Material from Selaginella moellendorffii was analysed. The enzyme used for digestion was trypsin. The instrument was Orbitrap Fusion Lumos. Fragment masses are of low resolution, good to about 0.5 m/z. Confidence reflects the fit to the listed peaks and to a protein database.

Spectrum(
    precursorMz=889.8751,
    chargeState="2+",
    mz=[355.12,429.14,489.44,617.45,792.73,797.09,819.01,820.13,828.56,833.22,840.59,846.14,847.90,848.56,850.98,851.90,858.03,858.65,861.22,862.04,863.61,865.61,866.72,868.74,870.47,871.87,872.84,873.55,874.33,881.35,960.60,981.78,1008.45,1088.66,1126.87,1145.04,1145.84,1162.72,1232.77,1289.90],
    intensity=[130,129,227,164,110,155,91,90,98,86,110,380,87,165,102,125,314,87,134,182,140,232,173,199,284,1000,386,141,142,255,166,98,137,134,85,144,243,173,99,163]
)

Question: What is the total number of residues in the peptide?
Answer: The peptide has 17 residues.

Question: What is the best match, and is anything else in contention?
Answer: DADTSGSGQDDIQDAQR (99%)

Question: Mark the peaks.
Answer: y4 at 489.44 | y5 at 617.45 | y15++ at 797.09 | y7-NH3 at 828.56 | p-H2O++ at 881.35 | y8 at 960.60 | y9 at 1088.66 | y10 at 1145.84 | b12 at 1162.72 | y11 at 1232.77 | y12 at 1289.90

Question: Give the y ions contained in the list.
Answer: y4, y5, y8, y9, y10, y11, y12 and y15.

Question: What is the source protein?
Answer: At4g15545-like C-terminal domain-containing protein (SELMODRAFT_448052, D8T4H7), residues 139 to 155.

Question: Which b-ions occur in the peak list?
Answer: b12.